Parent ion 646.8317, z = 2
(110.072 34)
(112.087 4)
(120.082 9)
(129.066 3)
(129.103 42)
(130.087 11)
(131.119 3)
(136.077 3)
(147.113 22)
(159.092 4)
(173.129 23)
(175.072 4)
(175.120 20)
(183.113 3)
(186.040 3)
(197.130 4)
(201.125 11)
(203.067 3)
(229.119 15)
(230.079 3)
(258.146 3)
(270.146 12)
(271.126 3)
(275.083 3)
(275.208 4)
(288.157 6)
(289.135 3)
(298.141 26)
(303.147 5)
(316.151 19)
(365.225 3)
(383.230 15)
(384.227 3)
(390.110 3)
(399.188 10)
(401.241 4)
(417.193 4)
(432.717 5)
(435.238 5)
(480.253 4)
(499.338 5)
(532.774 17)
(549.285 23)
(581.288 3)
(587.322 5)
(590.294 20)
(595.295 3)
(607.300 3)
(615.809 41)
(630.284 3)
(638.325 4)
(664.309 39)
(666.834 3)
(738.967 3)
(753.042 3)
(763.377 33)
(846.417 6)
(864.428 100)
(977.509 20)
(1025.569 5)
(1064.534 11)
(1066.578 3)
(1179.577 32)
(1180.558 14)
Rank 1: IN[Deamidated]SITVDNC[Carbamidomethyl]KK [99%]
Molecular formula: C53H93N15O20S | Source protein: Adenylyl cyclase-associated protein 1 (CAP1, Q01518) | Organism: Homo sapiens | Residues the ladder does not order: none
Marked peaks:
y1-18: 129.103
y1-17: 130.087
y1: 147.113
internal N[Deamidated]S-28: 175.072
a2: 201.125
internal N[Deamidated]S: 203.067
b2: 229.119
internal DN: 230.079
internal NC[Carbamidomethyl]: 275.083
y2: 275.208
a3: 288.157
internal C[Carbamidomethyl]K: 289.135
b3-18: 298.141
b3: 316.151
internal DNC[Carbamidomethyl]: 390.110
internal SITV: 401.241
y7^2+: 432.717
y3: 435.238
y8-18^2+: 480.253
y9^2+: 532.774
y4: 549.285
y10-18^2+: 581.288
y10^2+: 590.294
precursor-17^2+: 638.325
y5: 664.309
y6: 763.377
y7-18: 846.417
y7: 864.428
y8: 977.509
y9: 1064.534
y10: 1179.577

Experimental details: The origin of the sample is Homo sapiens. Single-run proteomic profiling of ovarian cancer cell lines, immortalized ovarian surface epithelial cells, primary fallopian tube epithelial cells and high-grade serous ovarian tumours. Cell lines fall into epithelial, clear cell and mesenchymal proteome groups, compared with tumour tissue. Recorded for this sample: material: cell line; strain: IOSE397. Cleaved with trypsin. For these spectra the fragmentation method was HCD.